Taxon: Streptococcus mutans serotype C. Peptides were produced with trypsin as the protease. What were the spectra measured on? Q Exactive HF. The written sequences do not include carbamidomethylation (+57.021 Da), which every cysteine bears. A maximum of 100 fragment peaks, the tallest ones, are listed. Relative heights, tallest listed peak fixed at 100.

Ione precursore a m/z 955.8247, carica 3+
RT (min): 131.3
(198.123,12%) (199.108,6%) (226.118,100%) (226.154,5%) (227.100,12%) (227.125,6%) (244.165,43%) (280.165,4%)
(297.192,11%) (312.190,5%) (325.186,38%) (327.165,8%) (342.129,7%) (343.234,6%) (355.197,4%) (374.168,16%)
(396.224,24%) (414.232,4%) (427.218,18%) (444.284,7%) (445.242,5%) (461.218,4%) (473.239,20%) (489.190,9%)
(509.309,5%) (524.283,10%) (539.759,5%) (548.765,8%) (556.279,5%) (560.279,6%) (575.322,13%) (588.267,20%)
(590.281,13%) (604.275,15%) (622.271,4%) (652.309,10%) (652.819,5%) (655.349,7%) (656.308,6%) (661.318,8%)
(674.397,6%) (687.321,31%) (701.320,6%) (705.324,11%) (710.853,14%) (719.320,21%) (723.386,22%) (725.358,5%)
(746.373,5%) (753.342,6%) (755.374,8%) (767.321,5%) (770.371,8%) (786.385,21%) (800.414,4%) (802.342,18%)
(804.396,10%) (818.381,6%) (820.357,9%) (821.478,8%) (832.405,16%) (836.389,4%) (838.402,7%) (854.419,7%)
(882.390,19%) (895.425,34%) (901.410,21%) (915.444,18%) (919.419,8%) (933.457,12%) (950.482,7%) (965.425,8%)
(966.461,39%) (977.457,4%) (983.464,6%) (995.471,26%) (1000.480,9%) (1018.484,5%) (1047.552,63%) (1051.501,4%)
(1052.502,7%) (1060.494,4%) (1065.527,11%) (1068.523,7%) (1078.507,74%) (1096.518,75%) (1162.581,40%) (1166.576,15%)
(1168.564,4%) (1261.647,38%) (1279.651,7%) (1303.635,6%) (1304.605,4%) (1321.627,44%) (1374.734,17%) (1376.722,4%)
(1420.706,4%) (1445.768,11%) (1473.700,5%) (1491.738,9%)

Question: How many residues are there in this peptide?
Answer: Length: 25 residues.

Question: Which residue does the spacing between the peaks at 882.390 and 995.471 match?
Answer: For a gap of 113.081, the match is leucine or isoleucine (L/I), with residue mass 113.084.

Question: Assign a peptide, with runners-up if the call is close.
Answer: {"YPLTDYELTPQVAIVDPEFVMTVPK": 0.98}

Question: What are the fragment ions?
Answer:
198.123 → internal PQ-CO
199.108 → internal TP
226.118 → internal PQ
226.154 → y2-H2O
227.100 → internal PE
244.165 → y2
312.190 → internal PLT
325.186 → internal PQV
327.165 → internal TPQ
342.129 → internal DPE
343.234 → y3
374.168 → internal PEF
396.224 → internal PQVA
427.218 → internal PLTD
444.284 → y4
473.239 → internal PEFV
509.309 → internal PQVAI
524.283 → y9^2+
575.322 → y5
590.281 → b5
604.275 → internal PEFVM
674.397 → y6
705.324 → internal PEFVMT
719.320 → internal PLTDYE
723.386 → y13^2+
753.342 → b6
882.390 → b7
977.457 → b8-H2O
995.471 → b8
1047.552 → y9
1068.523 → a9
1078.507 → b9-H2O
1096.518 → b9
1162.581 → y10
1261.647 → y11
1304.605 → b11-NH3
1321.627 → b11
1374.734 → y12
1420.706 → b12
1445.768 → y13
1491.738 → b13

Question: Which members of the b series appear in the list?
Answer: b5, b6, b7, b8, b9, b11, b12 and b13.